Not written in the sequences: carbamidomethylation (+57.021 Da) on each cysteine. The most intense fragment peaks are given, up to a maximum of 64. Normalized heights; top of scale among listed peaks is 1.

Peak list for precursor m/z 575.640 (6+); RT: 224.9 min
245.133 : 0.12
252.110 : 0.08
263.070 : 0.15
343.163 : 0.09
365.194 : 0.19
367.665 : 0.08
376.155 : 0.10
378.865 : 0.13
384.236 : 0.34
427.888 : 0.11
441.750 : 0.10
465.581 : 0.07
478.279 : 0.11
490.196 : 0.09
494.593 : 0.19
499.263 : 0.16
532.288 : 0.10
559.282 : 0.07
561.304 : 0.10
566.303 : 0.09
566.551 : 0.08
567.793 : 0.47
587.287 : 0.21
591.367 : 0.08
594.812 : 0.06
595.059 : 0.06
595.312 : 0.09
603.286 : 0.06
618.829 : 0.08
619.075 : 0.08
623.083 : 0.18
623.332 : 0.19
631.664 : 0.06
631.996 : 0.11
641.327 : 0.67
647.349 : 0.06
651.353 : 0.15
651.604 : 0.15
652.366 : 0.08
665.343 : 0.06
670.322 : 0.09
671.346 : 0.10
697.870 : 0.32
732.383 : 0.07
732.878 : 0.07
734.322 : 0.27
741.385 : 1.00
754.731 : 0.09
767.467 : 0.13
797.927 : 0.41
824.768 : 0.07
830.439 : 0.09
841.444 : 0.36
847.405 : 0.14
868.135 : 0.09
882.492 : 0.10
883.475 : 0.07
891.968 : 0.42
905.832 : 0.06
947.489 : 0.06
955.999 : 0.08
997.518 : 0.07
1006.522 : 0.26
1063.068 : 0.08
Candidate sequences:
1. LMGGLDM(ox)LILNHITQTSLSLFHDDIHSVRR [95%]
2. LM(ox)GGLDMLILNHITQTSLSLFHDDIHSVRR [5%]
Molecular formula: C150H246N44O45S2
Matched intensity: 79%
Backbone bonds with an ion: 19 of 29
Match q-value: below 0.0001
Protein's organism: Mus musculus
Observed mass: 3447.796 Da
Fragment annotation under the best match: 767.467 is y6, 384.236 is y6^2+, 882.492 is y7, 441.750 is y7^2+, 997.518 is y8, 499.263 is y8^2+, 567.793 is y9^2+, 378.865 is y9^3+, 641.327 is y10^2+, 427.888 is y10^3+, 697.870 is y11^2+, 465.581 is y11^3+, 741.385 is y12^2+, 494.593 is y12^3+, 797.927 is y13^2+, 532.288 is y13^3+, 841.444 is y14^2+, 891.968 is y15^2+, 955.999 is y16^2+, 1006.522 is y17^2+, 671.346 is y17^3+, 1063.068 is y18^2+, 754.731 is y19^3+, 830.439 is y21^3+, 868.135 is y22^3+, 905.832 is y23^3+, 245.133 is b2, 587.287 is b6, 734.322 is b7, 847.405 is b8, 559.282 is y9-17^2+, 732.383 is y12-18^2+, 732.878 is y12-17^2+, 947.489 is y16-17^2+, 670.322 is b7-64, 252.110 is int(NH), 263.070 is int(DM(ox)), 343.163 is int(GGLD), 365.194 is int(LNH), 376.155 is int(LDM(ox)), 478.279 is int(ILNH)

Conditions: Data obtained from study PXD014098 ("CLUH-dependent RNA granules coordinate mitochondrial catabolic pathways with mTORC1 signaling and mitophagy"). Species sampled: Mus musculus. The sample: material: primary hepatocytes; genotype: liver-specific Cluh knockout. Enzymatic digestion was performed using trypsin. Spectra were recorded on Q Exactive using HCD fragmentation.